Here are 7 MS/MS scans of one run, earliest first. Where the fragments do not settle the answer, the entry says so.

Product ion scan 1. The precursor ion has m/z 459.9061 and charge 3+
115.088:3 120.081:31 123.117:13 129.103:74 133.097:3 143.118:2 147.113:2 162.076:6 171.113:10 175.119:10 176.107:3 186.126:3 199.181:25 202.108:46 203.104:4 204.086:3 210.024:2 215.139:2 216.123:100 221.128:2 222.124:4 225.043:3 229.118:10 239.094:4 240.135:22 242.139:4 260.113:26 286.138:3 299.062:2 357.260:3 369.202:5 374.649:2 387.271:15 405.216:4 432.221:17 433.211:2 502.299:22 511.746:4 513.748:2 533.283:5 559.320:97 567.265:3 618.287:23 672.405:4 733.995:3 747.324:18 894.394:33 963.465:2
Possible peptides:
  IIEKFEGEGARE 90%
Elemental formula: C60H96N16O21 | Precursor mass error: +2.1 ppm
Fragment ions:
115.088 3 ?
120.081 31 imm. F
123.117 13 ?
129.103 74 ?
133.097 3 ?
143.118 2 ?
147.113 2 ?
162.076 6 ?
171.113 10 ?
175.119 10 ?
176.107 3 ?
186.126 3 ?
199.181 25 a2+
202.108 46 ?
203.104 4 ?
204.086 3 ?
210.024 2 ?
215.139 2 ?
216.123 100 ?
221.128 2 ?
222.124 4 ?
225.043 3 ?
229.118 10 ?
239.094 4 ?
240.135 22 ?
242.139 4 ?
260.113 26 ?
286.138 3 ?
299.062 2 ?
357.260 3 ?
369.202 5 ?
374.649 2 ?
387.271 15 ?
405.216 4 internal EKF
432.221 17 y4+
433.211 2 ?
502.299 22 ?
511.746 4 y9++
513.748 2 ?
533.283 5 ?
559.320 97 ?
567.265 3 y10-H2O++
618.287 23 y6+
672.405 4 ?
733.995 3 ?
747.324 18 y7+
894.394 33 y8+
963.465 2 ?

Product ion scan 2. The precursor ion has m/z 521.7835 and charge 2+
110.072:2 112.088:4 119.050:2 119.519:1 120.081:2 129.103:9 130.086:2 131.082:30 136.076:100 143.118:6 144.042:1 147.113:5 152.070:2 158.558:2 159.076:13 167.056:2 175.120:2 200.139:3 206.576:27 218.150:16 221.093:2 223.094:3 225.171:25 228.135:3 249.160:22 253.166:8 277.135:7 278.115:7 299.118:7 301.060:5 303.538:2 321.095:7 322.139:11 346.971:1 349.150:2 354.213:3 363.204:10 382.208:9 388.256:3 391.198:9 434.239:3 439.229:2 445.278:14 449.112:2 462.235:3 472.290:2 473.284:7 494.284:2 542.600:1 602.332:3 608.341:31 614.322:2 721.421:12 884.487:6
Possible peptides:
  SAYIYGGIAK 99%
Elemental formula: C49H75N11O14 | Precursor mass error: +2.8 ppm
Fragment ions:
110.072 2 ?
112.088 4 ?
119.050 2 ?
119.519 1 ?
120.081 2 ?
129.103 9 y1-H2O+
130.086 2 y1-NH3+
131.082 30 a2+
136.076 100 imm. Y
143.118 6 ?
144.042 1 ?
147.113 5 y1+
152.070 2 ?
158.558 2 ?
159.076 13 b2+
167.056 2 ?
175.120 2 ?
200.139 3 y2-H2O+
206.576 27 ?
218.150 16 y2+
221.093 2 internal YG
223.094 3 ?
225.171 25 ?
228.135 3 internal GGI
249.160 22 ?
253.166 8 ?
277.135 7 ?
278.115 7 internal YGG
299.118 7 ?
301.060 5 ?
303.538 2 ?
321.095 7 ?
322.139 11 b3+
346.971 1 ?
349.150 2 ?
354.213 3 ?
363.204 10 ?
382.208 9 ?
388.256 3 y4+
391.198 9 internal IYGG
434.239 3 y8-NH3++
439.229 2 ?
445.278 14 y5+
449.112 2 ?
462.235 3 ?
472.290 2 ?
473.284 7 ?
494.284 2 ?
542.600 1 ?
602.332 3 ?
608.341 31 y6+
614.322 2 ?
721.421 12 y7+
884.487 6 y8+

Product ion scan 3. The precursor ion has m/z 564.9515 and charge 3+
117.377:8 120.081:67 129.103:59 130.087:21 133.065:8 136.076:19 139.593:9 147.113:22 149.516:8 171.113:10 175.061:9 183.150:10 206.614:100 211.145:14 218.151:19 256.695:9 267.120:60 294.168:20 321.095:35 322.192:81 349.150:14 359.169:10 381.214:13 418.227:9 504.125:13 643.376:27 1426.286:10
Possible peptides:
  IPPTMFTM[Oxidation]DPKEAAK 60%
  IPPTM[Oxidation]FTMDPKEAAK 30%
Fragment ions (top candidate):
117.377 8 ?
120.081 67 imm. F
129.103 59 y1-H2O+
130.087 21 y1-NH3+
133.065 8 ?
136.076 19 ?
139.593 9 ?
147.113 22 y1+
149.516 8 ?
171.113 10 ?
175.061 9 ?
183.150 10 a2+
206.614 100 ?
211.145 14 b2+
218.151 19 y2+
256.695 9 ?
267.120 60 ?
294.168 20 ?
321.095 35 ?
322.192 81 y6++
349.150 14 ?
359.169 10 ?
381.214 13 ?
418.227 9 y4+
504.125 13 ?
643.376 27 y6+
1426.286 10 ?

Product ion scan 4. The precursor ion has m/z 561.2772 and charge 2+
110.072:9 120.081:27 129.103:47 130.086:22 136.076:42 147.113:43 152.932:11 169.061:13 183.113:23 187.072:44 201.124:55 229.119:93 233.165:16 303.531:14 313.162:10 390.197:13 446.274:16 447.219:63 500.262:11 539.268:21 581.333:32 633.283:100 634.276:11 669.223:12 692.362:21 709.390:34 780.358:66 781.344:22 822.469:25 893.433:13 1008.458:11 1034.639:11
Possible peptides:
  IDIFGEGGGEK 99%
Elemental formula: C49H76N12O18 | Precursor mass error: -0.2 ppm
Fragment ions:
110.072 9 ?
120.081 27 imm. F
129.103 47 y1-H2O+
130.086 22 y1-NH3+
136.076 42 ?
147.113 43 y1+
152.932 11 ?
169.061 13 internal GE-H2O
183.113 23 ?
187.072 44 internal GE
201.124 55 a2+
229.119 93 b2+
233.165 16 ?
303.531 14 ?
313.162 10 ?
390.197 13 y4+
446.274 16 ?
447.219 63 y5+
500.262 11 ?
539.268 21 ?
581.333 32 ?
633.283 100 y7+
634.276 11 ?
669.223 12 ?
692.362 21 ?
709.390 34 ?
780.358 66 y8+
781.344 22 ?
822.469 25 ?
893.433 13 y9+
1008.458 11 y10+
1034.639 11 ?

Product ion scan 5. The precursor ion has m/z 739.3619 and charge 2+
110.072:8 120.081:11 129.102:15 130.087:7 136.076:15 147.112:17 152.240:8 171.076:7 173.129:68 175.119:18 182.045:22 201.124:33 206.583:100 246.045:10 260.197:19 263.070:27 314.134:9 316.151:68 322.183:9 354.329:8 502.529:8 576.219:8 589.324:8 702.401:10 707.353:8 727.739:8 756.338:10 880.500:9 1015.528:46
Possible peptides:
  SLDM[Oxidation]PSEIAEEIK 99%
Elemental formula: C62H104N14O25S | Precursor mass error: +5.1 ppm
Fragment ions:
110.072 8 ?
120.081 11 ?
129.102 15 y1-H2O+
130.087 7 y1-NH3+
136.076 15 ?
147.112 17 y1+
152.240 8 ?
171.076 7 ?
173.129 68 a2+
175.119 18 ?
182.045 22 ?
201.124 33 b2+
206.583 100 ?
246.045 10 ?
260.197 19 y2+
263.070 27 internal DM[Oxidation]
314.134 9 internal PSE
316.151 68 b3+
322.183 9 ?
354.329 8 ?
502.529 8 ?
576.219 8 ?
589.324 8 y5+
702.401 10 y6+
707.353 8 ?
727.739 8 ?
756.338 10 ?
880.500 9 ?
1015.528 46 y9+

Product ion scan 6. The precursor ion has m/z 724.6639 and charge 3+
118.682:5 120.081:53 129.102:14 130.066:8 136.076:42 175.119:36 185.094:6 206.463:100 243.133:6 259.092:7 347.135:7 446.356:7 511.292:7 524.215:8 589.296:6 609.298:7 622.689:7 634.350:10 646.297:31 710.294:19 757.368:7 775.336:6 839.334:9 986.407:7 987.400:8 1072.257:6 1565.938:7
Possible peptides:
  AKEAVEELMNAFEWM[Oxidation]SDR 90%
Elemental formula: C93H142N24O32S2 | Precursor mass error: +1.6 ppm
Fragment ions:
118.682 5 ?
120.081 53 imm. F
129.102 14 ?
130.066 8 ?
136.076 42 ?
175.119 36 y1+
185.094 6 ?
206.463 100 ?
243.133 6 ?
259.092 7 ?
347.135 7 y5-NH3++
446.356 7 ?
511.292 7 ?
524.215 8 y4+
589.296 6 ?
609.298 7 ?
622.689 7 ?
634.350 10 ?
646.297 31 y5-CH4SO+
710.294 19 y5+
757.368 7 b7+
775.336 6 y6-CH4SO+
839.334 9 y6+
986.407 7 y7+
987.400 8 ?
1072.257 6 ?
1565.938 7 ?

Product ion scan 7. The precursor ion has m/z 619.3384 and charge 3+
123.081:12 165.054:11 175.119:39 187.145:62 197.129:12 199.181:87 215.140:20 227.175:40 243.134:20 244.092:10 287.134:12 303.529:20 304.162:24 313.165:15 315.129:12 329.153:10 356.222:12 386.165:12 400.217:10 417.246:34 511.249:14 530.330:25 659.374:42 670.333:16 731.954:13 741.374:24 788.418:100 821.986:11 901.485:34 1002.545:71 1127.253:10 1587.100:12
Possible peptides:
  IIEAGGEAITIEELIER 99%
Elemental formula: C81H138N20O29 | Precursor mass error: -0.3 ppm
Fragment ions:
123.081 12 ?
165.054 11 ?
175.119 39 y1+
187.145 62 internal IT-CO
197.129 12 internal IT-H2O
199.181 87 a2+
215.140 20 internal IT
227.175 40 b2+
243.134 20 internal IE
244.092 10 internal GGE
287.134 12 y2-NH3+
303.529 20 ?
304.162 24 y2+
313.165 15 ?
315.129 12 internal EAGG
329.153 10 ?
356.222 12 b3+
386.165 12 ?
400.217 10 y3-NH3+
417.246 34 y3+
511.249 14 ?
530.330 25 y4+
659.374 42 y5+
670.333 16 b7+
731.954 13 ?
741.374 24 b8+
788.418 100 y6+
821.986 11 ?
901.485 34 ?
1002.545 71 y8+
1127.253 10 ?
1587.100 12 ?

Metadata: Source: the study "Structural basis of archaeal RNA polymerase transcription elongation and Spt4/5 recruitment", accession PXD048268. Sample origin: Pyrococcus furiosus. Structure-function study of archaeal RNA polymerase and Spt4/5 in Pyrococcus furiosus. Affinity purification-mass spectrometry compared His-tagged RNA polymerase (rpoD-tagged strain) pulldowns with a His-tag-only control strain to identify interacting proteins, four replicates each. Conditions of this sample: material: His-tag affinity eluate from cell lysate; genotype: His-tagged rpoD (RNA polymerase subunit D); treatment: pulldown bait: His-tagged RNA polymerase; time: 12 hours growth; medium: half-strength SME with yeast extract, peptone, pyruvate; setting: 95 °C, anaerobic. The proteins underwent trypsin digestion. Measurements were performed with Q Exactive HF as the instrument.